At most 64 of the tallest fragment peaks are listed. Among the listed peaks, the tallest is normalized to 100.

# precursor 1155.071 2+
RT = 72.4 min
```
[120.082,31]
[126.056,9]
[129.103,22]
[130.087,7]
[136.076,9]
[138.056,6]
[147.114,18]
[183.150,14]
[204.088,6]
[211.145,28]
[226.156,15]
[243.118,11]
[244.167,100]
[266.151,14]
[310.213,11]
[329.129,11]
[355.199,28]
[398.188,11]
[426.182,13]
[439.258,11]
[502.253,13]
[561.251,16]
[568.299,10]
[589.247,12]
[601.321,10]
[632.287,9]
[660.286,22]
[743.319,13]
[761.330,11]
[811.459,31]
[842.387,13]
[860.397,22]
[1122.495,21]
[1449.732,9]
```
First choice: PPAC[Carbamidomethyl]YATVFDQFTPLVEEPK (prob. 99%)
Modifications: carbamidomethylation on C4; Formula: C107H157N23O32S; Calculated mass: 2308.1086 Da; Bonds covered: 12 of 19; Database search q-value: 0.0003; Residues whose order the peaks leave open: P1-A3, F9-D10, Q11-T13, P14-L15
Interpreted peaks: 147.114: y_1, 244.167: y_2, 502.253: y_4, 601.321: y_5, 811.459: y_7, 1449.732: y_12, 266.151: b_3, 426.182: b_4, 589.247: b_5, 660.286: b_6, 761.330: b_7, 860.397: b_8, 1122.495: b_10, 129.103: y_1-H2O, 130.087: y_1-NH3, 226.156: y_2-H2O, 355.199: y_3-H2O, 743.319: b_7-H2O, 842.387: b_8-H2O, 398.188: a_4, 561.251: a_5, 632.287: a_6, 183.150: int. PL-CO, 211.145: int. PL, 310.213: int. PLV, 329.129: int. PAC[Carbamidomethyl], 439.258: int. PLVE, 568.299: int. PLVEE, 120.082: F immonium, 136.076: Y immonium

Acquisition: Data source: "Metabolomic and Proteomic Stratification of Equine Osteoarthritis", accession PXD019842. Biological source: Equus caballus. Synovial fluid from horses with varying osteoarthritis severity was analysed by label-free proteomics, both native and after ProteoMiner depletion. The study aims to find protein markers that stratify osteoarthritis severity. The sample: material: synovial fluid; extract: ProteoMiner depleted. Digestion enzyme: trypsin. Instrument of acquisition: Q Exactive.